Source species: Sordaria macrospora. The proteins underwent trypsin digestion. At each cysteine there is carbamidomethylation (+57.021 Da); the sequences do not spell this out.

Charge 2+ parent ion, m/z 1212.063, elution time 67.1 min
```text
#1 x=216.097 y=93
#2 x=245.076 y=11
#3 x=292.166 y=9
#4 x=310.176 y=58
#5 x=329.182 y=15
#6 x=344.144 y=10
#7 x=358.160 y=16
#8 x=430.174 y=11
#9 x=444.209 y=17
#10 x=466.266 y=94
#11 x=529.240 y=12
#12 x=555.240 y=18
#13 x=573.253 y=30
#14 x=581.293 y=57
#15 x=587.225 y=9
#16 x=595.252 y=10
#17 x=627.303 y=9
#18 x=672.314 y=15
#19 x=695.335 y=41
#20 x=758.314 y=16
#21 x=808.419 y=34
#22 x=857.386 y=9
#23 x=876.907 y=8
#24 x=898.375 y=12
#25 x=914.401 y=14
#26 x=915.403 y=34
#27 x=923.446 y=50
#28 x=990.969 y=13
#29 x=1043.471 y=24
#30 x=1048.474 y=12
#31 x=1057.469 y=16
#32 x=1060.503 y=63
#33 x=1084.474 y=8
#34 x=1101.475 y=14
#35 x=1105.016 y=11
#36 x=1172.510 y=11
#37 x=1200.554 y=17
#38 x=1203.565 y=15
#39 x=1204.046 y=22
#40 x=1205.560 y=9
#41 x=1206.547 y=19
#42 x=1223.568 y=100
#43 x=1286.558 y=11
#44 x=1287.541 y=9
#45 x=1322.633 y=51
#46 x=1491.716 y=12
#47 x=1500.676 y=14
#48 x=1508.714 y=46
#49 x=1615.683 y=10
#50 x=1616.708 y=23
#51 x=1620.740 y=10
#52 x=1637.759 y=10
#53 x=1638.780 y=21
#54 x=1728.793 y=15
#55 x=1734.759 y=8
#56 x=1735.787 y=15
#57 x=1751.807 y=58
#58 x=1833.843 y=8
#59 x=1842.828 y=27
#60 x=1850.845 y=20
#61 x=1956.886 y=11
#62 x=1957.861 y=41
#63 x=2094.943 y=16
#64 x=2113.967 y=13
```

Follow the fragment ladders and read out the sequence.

The neutral mass calculated from the precursor m/z 1212.063 and charge 2+ is 2422.111 Da.

y-ion series, C-terminus onward, starting at 19.018 (water plus a proton):
y2 310.176: +291.158 = perhaps K + Y (order unknown)
y ion 466.266: +156.090 = perhaps R, or G + V (order unknown)
y ion 581.293: +115.027 = maybe D
y ion 695.335: +114.042 = N
y ion 808.419: +113.084 = L/I
y ion 923.446: +115.027 = D
y ion 1060.503: +137.057 = H
y ion 1223.568: +163.065 = Y
y ion 1322.633: +99.065 = V
y ion 1508.714: +186.081 = W
y ion 1637.759: +129.045 = E
y ion 1751.807: +114.048 = N
y ion 2094.943: +343.136 = a stretch of undetermined residues
Difference between MH+ and the last y ion: 328.18 = a stretch of undetermined residues

b ions, from the N-terminus, starting at a proton (1.007):
b2 216.097: +215.090 = perhaps N + T, or Q + S (order unknown)
b3 329.182: +113.085 = L/I
b4 444.209: +115.027 = D
b5 573.253: +129.044 = E
b6 672.314: +99.061 = V
b8 915.403: +243.089 = perhaps D + Q, or E + N, or G + W (order unknown)
b9 1101.475: +186.072 = W
b10 1200.554: +99.079 = V
b12 1500.676: +300.122 = perhaps H + Y, or N + W (order unknown)
b14 1728.793: +228.117 = perhaps D + L/I, or E + V (order unknown)
b15 1842.828: +114.035 = N
b16 1957.861: +115.033 = maybe D
b ion 2113.967: +156.106 = perhaps R, or G + V (order unknown)
Taking water and the last b ion from MH+ leaves 291.14 = perhaps K + Y, or Q + Y (order unknown)

Putting the steps together: {215.090}LDEVNEWVYHDLN{115.033}{156.106}{291.158}. This is not a full sequence. L is written for L/I.

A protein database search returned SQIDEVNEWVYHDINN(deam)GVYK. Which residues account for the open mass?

SQ weighs 215.091, for the gap of 215.090.
N(deam) weighs 115.027, for the gap of 115.033.
GV weighs 156.090, for the gap of 156.106.
YK weighs 291.158, for the gap of 291.158.
Total: 2422.108 Da calculated, 2422.111 Da from the precursor.

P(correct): 0.99
Explained peaks:
mz,ion
310.176,y2
466.266,y4
581.293,y5
695.335,y6
808.419,y7
923.446,y8
1060.503,y9
1223.568,y10
1322.633,y11
1508.714,y12
1637.759,y13
1751.807,y14
2094.943,y17
216.097,b2
329.182,b3
444.209,b4
573.253,b5
672.314,b6
915.403,b8
1101.475,b9
1200.554,b10
1500.676,b12
1615.683,b13
1728.793,b14
1842.828,b15
1957.861,b16
2113.967,b18
1057.469,b18^2
292.166,y2-H2O
1043.471,y9-NH3
1205.560,y10-H2O
1206.547,y10-NH3
1620.740,y13-NH3
1734.759,y14-NH3
1833.843,y15-NH3
555.240,b5-H2O
898.375,b8-NH3
1048.474,b18-H2O^2
245.076,int. DE
344.144,int. DEV
358.160,int. IDE
430.174,int. NEW
529.240,int. VNEW